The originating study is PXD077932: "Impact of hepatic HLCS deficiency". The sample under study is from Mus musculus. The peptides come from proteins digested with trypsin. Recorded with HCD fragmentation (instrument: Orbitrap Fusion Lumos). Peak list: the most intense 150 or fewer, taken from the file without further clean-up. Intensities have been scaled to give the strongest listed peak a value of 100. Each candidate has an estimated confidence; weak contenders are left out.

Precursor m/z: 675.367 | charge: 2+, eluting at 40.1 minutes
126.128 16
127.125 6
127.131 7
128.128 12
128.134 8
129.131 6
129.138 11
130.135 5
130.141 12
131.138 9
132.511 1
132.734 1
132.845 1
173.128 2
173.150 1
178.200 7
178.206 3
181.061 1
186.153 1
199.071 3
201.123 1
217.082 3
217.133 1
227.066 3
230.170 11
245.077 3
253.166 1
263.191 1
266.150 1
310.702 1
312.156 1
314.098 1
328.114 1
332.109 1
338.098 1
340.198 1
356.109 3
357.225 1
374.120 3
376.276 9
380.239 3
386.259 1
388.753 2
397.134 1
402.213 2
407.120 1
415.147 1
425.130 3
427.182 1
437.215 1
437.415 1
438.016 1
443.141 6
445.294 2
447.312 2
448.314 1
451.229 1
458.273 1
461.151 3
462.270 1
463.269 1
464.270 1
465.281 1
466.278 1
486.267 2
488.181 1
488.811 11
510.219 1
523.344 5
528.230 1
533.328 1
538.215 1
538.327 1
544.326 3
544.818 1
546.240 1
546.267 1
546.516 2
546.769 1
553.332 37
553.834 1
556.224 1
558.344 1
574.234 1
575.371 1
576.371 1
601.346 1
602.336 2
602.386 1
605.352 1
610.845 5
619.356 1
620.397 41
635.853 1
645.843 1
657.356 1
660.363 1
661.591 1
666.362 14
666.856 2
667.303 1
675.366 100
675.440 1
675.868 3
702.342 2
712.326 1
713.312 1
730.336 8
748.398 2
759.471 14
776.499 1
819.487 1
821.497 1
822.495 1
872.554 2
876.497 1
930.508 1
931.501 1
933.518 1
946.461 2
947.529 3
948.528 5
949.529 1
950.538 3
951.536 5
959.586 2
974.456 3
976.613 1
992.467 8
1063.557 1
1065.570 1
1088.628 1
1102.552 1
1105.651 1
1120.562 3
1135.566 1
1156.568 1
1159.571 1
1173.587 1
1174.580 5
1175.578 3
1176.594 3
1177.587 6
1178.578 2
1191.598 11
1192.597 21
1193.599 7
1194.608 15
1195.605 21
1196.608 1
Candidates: {"EDESIRPFK[+229.1629]": "99%"}
PTMs: a TMT 6/10/11-plex tag on K9; Elemental formula: C57[13C]4H97N14[15N]O19; Calculated monoisotopic mass: 1348.7190 Da; Matched intensity: 67%; Taxon: Mus musculus; Measured neutral mass: 1348.719 Da
Peak assignments: p 2+ at 675.366, y(3) at 620.397, y(7) 2+ at 553.332, reporter ion at 126.128, p-H2O 2+ at 666.362, y(4)-NH3 at 759.471, reporter ion at 128.128, reporter ion at 130.141, tag ion at 230.170, y(6) 2+ at 488.811, reporter ion at 129.138, y(1) at 376.276, reporter ion at 131.138, b(6) at 730.336, reporter ion at 128.134, reporter ion at 127.131, b(4)-H2O at 443.141, reporter ion at 127.125, reporter ion at 129.131, y(8) 2+ at 610.845, reporter ion at 130.135, y(2) at 523.344, b(2)-H2O at 227.066, p 2+ 13C at 675.868, b(3) at 374.120, b(2) at 245.077, a(2) at 217.082, b(4) at 461.151, y(4)-NH3 2+ at 380.239, b(8) at 974.456, y(7)-H2O 2+ at 544.326, b(3)-H2O at 356.109, y(5)-NH3 at 872.554, a(8) at 946.461, internal-ESIR at 486.267, y(6)-NH3 at 959.586, internal-SI-CO at 173.128, y(8)-NH3 2+ at 602.336, y(4) 2+ at 388.753, y(5) 2+ at 445.294, a(6) at 702.342, internal-SI at 201.123, b(6)-H2O at 712.326, b(5)-H2O at 556.224, internal-DES-H2O at 314.098, internal-DES at 332.109, y(4) at 776.499, internal-SIR at 357.225, y(6) at 976.613, y(7) at 1105.651, b(6)-NH3 at 713.312, y(7)-NH3 2+ at 544.818, y(3)-H2O at 602.386, y(7)-NH3 at 1088.628, y(7) 2+ 13C at 553.834, a(5) at 546.240, b(5) at 574.234